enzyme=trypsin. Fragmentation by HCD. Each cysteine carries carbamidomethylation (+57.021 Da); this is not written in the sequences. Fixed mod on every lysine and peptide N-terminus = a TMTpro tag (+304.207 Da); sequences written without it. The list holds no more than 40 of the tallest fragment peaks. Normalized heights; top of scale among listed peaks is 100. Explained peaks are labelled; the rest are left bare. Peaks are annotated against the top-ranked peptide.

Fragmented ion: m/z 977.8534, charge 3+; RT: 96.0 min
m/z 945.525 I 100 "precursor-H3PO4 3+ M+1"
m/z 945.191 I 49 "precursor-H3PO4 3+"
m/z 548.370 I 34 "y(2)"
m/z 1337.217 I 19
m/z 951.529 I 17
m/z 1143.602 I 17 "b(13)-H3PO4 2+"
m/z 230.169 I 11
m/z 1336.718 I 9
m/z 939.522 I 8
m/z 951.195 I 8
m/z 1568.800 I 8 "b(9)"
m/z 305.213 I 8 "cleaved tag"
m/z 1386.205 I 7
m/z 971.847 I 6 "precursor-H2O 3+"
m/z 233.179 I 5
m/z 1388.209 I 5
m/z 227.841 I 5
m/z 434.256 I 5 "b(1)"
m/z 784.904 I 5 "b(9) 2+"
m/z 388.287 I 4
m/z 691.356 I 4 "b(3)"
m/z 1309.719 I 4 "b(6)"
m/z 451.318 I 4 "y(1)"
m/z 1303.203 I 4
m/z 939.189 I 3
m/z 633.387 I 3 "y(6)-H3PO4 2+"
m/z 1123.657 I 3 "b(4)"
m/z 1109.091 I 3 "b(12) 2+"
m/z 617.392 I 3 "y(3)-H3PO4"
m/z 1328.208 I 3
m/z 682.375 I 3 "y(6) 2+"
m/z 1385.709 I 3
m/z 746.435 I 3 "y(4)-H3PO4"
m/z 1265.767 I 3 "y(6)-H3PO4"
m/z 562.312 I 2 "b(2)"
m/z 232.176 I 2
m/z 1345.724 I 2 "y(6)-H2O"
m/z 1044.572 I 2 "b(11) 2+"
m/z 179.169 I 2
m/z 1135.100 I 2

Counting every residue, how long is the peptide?
15 amino acid residues.

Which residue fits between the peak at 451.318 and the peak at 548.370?
Observed 97.052, residue mass 97.053, matched to proline (P).

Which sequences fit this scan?
EQEKGEGSDSKES[Phospho]PK (near certain)

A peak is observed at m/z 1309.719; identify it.
For m/z 1309.719, the assignment is b(6): the first 6 residues (EQEKGE), charge 1+.

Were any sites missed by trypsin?
Yes, 2: after K4 and K11.

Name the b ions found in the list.
b1, b2, b3, b4, b6, b9, b11 and b12.

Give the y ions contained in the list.
y1, y2 and y6.